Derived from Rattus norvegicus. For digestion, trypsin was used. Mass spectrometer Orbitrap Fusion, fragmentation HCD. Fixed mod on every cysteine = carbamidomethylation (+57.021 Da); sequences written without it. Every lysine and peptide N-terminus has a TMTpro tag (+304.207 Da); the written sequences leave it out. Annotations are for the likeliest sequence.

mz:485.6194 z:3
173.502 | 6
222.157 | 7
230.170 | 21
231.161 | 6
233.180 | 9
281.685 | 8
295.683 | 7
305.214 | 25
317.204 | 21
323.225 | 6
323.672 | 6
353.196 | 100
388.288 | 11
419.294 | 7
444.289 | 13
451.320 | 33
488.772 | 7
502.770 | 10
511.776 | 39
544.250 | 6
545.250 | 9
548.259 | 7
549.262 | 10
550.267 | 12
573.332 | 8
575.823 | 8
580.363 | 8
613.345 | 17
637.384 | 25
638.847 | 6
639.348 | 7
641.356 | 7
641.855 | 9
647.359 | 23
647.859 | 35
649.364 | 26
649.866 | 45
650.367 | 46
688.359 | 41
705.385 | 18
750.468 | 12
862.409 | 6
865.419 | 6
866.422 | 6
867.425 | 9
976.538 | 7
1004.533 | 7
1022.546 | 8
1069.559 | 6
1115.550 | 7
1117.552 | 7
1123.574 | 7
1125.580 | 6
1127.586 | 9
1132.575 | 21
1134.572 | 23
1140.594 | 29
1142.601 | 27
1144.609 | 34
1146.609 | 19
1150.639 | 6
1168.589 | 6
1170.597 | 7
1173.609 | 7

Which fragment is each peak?
451.320 is y1+ +K, 580.363 is y2+ +E, 637.384 is y3+ +G, 750.468 is y4+ +L, 231.161 is b1++ +R, 295.683 is b2++ +E, 705.385 is b3+ +D, 353.196 is b3++, 1004.533 is b6+ +LGE, 502.770 is b6++, 488.772 is y6-H2O++, 573.332 is b2-NH3+, 688.359 is b3-NH3+, 976.538 is a6+, 305.214 is cleaved tag

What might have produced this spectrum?
1) REDLGEK [very high]

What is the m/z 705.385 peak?
m/z: 705.385 | Ion: b3+ | Description: the first 3 residues (RED), charge 1+

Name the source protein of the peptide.
Protein transport protein Sec31A (Sec31a, Q9Z2Q1), residues 496 to 502.

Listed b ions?
b1, b2, b3 and b6.